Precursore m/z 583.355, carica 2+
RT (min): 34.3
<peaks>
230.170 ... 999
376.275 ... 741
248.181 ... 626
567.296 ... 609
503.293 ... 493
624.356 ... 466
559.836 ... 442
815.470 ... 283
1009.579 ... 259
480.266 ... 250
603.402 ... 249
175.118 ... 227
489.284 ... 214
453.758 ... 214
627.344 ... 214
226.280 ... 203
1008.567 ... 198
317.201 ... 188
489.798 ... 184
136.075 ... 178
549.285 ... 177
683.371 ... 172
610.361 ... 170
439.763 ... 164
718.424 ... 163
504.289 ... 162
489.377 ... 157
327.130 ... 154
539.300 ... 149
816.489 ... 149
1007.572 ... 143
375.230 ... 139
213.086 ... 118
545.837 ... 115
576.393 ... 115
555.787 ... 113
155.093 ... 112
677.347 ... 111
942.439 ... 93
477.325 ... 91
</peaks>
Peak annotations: 376.275 -> y(1), 576.393 -> y(3), 677.347 -> b(5), 230.170 -> intact tag
Top hit: [TMT6plex]-ASMASLK[TMT6plex], probability 90%
Chemical formula: C45[13C]8H94N10[15N]2O14S
Calculated mass: 1164.6942 Da
Matched intensity: 20%
Bonds covered: 3 of 6
Protein match: La-related protein 7 (LARP7, Q4G0J3)
Residues: 397-403
Order not fixed by the main ion series: A1-A4

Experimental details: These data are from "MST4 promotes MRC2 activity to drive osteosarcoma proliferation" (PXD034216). This sample is of Homo sapiens origin. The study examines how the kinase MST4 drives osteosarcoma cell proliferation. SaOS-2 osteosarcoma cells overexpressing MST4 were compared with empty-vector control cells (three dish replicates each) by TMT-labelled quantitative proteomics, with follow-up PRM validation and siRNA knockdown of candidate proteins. Sample details: strain: SaOS-2; material: osteosarcoma cells; tmt mix: MST4 overexpression and empty vector control, three replicates each. Proteolytic enzyme: trypsin. Measured on Orbitrap Fusion (HCD).